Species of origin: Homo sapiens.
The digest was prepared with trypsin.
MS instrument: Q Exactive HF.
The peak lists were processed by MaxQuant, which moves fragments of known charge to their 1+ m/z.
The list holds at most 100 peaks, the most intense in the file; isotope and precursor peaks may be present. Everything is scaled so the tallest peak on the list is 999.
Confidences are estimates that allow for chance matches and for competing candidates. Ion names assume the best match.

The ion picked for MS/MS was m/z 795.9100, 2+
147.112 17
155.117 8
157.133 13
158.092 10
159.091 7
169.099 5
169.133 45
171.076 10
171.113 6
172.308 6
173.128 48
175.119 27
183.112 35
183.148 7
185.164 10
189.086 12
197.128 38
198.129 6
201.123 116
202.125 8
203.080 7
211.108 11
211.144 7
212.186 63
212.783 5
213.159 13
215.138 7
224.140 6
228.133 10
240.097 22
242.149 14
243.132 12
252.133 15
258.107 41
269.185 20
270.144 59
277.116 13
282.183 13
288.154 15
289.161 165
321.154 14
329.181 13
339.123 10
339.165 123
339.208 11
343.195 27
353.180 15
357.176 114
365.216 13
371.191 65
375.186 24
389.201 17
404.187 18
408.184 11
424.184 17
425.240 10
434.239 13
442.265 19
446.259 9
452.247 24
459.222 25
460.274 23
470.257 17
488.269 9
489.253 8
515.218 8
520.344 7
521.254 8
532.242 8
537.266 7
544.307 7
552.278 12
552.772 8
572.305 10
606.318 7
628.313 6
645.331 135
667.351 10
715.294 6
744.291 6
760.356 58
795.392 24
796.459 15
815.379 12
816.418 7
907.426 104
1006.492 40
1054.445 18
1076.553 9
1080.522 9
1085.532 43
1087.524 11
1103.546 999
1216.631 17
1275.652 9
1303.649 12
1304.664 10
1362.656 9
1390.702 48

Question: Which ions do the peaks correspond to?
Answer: [(175.119, "y1+"), (289.161, "y3+"), (404.187, "y4+"), (532.242, "y5+"), (645.331, "y6+"), (760.356, "y7+"), (907.426, "y8+"), (1006.492, "y9+"), (1103.546, "y10+"), (552.278, "y10++"), (1216.631, "y11+"), (1303.649, "y12+"), (1390.702, "y13+"), (201.123, "b2+"), (288.154, "b3+"), (375.186, "b4+"), (488.269, "b5+"), (158.092, "y1-NH3+"), (515.218, "y5-NH3+"), (628.313, "y6-NH3+"), (1085.532, "y10-H2O+"), (183.112, "b2-H2O+"), (270.144, "b3-H2O+"), (357.176, "b4-H2O+"), (470.257, "b5-H2O+"), (173.128, "a2+"), (460.274, "a5+"), (169.133, "PV-CO internal"), (171.076, "TS-H2O internal"), (183.148, "IP-CO internal"), (189.086, "TS internal"), (197.128, "PV internal"), (211.144, "IP internal"), (242.149, "LQ internal"), (389.201, "TSSI internal"), (459.222, "PVFD internal"), (572.305, "PVFDL internal"), (202.125, "b2+ isotope"), (1304.664, "y12+ isotope")]

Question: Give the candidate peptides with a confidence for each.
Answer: VTSSIPVFDLQDGGR - 99%

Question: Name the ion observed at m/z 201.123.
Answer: The peak at m/z 201.123 is b2+: the first 2 residues (VT), charge 1+.

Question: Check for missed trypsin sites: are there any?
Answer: None present.